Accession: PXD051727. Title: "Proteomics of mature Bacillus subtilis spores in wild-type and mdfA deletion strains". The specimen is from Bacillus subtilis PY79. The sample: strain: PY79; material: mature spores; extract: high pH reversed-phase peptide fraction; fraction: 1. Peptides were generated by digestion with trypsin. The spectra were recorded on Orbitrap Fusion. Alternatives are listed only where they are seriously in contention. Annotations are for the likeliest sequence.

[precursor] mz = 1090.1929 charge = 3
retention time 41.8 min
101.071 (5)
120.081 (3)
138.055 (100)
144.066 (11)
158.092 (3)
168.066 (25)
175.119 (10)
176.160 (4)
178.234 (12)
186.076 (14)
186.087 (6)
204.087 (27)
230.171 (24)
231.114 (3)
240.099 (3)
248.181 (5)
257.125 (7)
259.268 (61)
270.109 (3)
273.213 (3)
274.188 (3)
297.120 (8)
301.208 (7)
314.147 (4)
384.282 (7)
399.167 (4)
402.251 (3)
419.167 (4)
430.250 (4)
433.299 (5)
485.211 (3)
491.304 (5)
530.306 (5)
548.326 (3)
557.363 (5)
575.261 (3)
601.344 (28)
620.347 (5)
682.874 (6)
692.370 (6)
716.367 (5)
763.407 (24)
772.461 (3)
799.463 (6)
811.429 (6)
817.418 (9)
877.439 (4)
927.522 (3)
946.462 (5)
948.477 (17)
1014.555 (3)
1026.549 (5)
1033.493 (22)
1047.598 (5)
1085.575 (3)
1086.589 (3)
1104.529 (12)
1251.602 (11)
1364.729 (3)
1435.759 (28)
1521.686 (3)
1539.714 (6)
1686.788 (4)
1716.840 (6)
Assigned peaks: 601.344 [y5+], 230.171 [intact tag], 1033.493 [y9+], 1104.529 [y10+], 1251.602 [y11+], 175.119 [y1+], 817.418 [y7+], 101.071 [imm. Q], 530.306 [y4+], 946.462 [y8+], 716.367 [y6+], 402.251 [y3+], 120.081 [imm. F], 1521.686 [y14-NH3+], 1014.555 [b7+], 274.188 [y2+], 158.092 [y1-NH3+]
Leading candidate: (+229.16)-KQNQQSAAGQQGQFGTEFASETDAQQVR (likely) / K(+229.16)QNQQSAAGQQGQFGTEFASETDAQQVR (long shot)
Source protein: Small, acid-soluble spore protein gamma-type (sspE, Q9AH72)
Position in protein: 44-71
Precursor neutral mass: 3267.557 Da